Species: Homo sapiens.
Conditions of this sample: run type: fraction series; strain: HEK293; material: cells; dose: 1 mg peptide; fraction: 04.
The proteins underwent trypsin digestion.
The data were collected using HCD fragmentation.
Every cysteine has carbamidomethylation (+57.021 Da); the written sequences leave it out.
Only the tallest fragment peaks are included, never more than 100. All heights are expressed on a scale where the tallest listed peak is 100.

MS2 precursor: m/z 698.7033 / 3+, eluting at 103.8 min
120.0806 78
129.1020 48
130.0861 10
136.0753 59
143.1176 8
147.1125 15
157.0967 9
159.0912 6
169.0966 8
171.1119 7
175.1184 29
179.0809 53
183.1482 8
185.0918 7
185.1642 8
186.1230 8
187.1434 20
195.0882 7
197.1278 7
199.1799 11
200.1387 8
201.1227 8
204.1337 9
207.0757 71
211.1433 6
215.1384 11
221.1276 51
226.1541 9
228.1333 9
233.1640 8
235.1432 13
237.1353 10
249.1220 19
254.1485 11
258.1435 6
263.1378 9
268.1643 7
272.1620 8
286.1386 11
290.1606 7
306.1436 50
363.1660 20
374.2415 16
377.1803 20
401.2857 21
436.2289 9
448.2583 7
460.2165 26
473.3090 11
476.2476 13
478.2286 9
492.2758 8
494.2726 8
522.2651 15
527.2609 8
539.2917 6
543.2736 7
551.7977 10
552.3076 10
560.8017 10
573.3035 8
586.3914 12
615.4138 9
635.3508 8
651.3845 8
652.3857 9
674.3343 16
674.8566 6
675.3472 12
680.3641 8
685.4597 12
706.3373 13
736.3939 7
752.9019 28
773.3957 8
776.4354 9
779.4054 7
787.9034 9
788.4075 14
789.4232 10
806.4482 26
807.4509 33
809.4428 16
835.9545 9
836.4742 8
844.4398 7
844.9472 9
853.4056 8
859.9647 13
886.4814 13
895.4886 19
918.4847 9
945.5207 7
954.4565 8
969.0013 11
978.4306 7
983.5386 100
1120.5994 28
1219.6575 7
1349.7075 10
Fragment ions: 175.12 y1 +R, 527.26 y4 +HTN, 674.33 y5 +F, 773.40 y6 +V, 886.48 y7 +L, 983.54 y8 +P, 492.28 y8++, 1120.60 y9 +H, 560.80 y9++, 1219.66 y10 +V, 674.86 y11++ +E, 752.90 y13++ +GV, 809.44 y14++ +L, 859.96 y15++ +T, 895.49 y16++ +A, 551.80 y9-H2O++, 286.14 internal-GVE, 120.08 Imm-F, 136.08 Imm-Y
Hits:
1) (ac)-YVATLGVEVHPLVFHTNR: firm, 99%
Calculated mass: 2093.1058 Da | Error: -8.5 ppm | Explained intensity: 30% | Bond coverage: 13 of 17 | Protein: GTP-binding nuclear protein Ran (RAN, P62826) | Residues: 39-56 | Order taken from the database: Y1-V2, G6-V7, H15-N17